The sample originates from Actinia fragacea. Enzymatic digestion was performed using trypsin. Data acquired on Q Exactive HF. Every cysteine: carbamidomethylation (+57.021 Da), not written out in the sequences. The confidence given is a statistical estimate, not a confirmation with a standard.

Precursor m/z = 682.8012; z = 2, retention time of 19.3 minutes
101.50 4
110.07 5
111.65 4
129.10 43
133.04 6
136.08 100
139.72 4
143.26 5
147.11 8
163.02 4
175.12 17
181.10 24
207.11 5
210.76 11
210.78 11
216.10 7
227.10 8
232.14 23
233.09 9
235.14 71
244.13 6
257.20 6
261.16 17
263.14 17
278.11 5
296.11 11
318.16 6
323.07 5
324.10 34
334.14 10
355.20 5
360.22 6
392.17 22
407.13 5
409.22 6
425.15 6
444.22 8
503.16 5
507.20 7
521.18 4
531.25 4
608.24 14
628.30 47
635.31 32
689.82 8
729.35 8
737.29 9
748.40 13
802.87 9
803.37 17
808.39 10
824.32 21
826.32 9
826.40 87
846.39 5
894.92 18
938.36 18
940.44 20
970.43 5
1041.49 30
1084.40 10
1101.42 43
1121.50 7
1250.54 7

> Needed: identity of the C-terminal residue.
Arginine [R].

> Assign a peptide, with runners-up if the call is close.
YCTNPTPSPDGR, 99%

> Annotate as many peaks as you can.
immonium C(cam) = 133.04, immonium Y = 136.08, y1 = 175.12, int TN = 216.10, y2 = 232.14, a2 = 296.11, b2 = 324.10, b3-H2O = 407.13, b3 = 425.15, y4 = 444.22, b4-H2O = 521.18, y5 = 531.25, y6 = 628.30, y7 = 729.35, b6 = 737.29, y8-H2O = 808.39, y8 = 826.40, y9 = 940.44, y10 = 1041.49